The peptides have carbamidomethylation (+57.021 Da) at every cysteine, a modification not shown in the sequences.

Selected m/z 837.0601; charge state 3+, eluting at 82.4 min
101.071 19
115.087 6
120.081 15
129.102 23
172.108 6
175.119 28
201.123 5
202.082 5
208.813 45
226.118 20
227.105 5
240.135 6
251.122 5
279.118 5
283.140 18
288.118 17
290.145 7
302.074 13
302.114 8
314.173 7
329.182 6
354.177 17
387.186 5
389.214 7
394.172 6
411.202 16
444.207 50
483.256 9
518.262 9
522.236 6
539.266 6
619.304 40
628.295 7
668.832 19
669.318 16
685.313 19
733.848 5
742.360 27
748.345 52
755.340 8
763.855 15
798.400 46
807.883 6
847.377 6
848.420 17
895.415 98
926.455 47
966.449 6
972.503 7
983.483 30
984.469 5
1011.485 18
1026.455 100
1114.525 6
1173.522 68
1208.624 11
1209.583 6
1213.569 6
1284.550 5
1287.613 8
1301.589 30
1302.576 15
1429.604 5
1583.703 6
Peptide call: KEADPSGIQGPQQFMFETEVDR (confidence 99%)
PTMs: none; Formula: C108H165N29O38S; Theoretical neutral mass: 2508.1591 Da; Explained intensity: 76%; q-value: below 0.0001; Neutral mass: 2508.158 Da
Assigned peaks: y8 (1026.455) | y7 (895.415) | y9 (1173.522) | y6 (748.345) | b4 (444.207) | b9 (926.455) | b8 (798.400) | y5 (619.304) | y10 (1301.589) | b10 (983.483) | y1 (175.119) | b14^2 (742.360) | int. PQ (226.118) | imm. Q (101.071) | b13^2 (668.832) | b7 (685.313) | int. QGP (283.140) | int. PQQ (354.177) | int. QGPQ (411.202) | y12^2 (763.855) | imm. F (120.081) | y4 (518.262) | int. PSGIQ (483.256) | y12-NH3^2 (755.340) | y3 (389.214) | b6 (628.295) | y2 (290.145) | y13 (1583.703) | b15^2 (807.883) | b2-H2O (240.135) | b3 (329.182) | y14-H2O^2 (847.377) | b10-NH3 (966.449) | y4-NH3^2 (251.122) | y10-NH3 (1284.550) | b14-NH3^2 (733.848) | int. FM (279.118)

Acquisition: Sample: Arabidopsis thaliana. Recorded for this sample: strain: Columbia-0; genotype: wild type. Proteolysis: trypsin. Acquisition: HCD on Q Exactive HF.